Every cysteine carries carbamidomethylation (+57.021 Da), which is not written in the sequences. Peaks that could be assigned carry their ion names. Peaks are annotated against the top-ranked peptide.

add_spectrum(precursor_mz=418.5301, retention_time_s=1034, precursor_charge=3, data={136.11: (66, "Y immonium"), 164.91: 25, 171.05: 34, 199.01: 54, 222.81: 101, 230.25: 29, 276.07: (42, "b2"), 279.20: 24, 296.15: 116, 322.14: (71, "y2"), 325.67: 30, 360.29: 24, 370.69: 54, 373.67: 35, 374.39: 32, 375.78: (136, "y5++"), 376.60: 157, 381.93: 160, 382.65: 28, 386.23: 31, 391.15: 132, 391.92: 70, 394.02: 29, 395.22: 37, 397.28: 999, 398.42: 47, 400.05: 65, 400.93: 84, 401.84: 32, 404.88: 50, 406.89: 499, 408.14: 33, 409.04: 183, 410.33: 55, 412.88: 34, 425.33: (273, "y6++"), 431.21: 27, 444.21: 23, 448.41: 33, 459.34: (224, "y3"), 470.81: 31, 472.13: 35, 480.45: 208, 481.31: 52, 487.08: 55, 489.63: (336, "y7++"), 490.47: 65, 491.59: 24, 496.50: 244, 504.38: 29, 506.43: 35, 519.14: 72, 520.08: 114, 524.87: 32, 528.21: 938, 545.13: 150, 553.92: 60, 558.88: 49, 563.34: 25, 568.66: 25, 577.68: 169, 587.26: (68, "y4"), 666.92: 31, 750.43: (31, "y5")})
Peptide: M[Oxidation]QEVYQHFR, probability 99%
Formula: C55H80N16O16S
Mass error: +2.1 ppm
Bonds covered: 6 of 8

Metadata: Derived from Trichococcus patagoniensis. Sample conditions: strain: DSM 18806T; material: cells; treatment: growth at 30 °C; extract: French press lysate, in-gel tryptic digest; fraction: gel slice c. Enzyme: trypsin. Acquisition details: instrument LTQ Orbitrap, fragmentation CID. Fragments were measured at unit resolution, so match them within 0.5 m/z.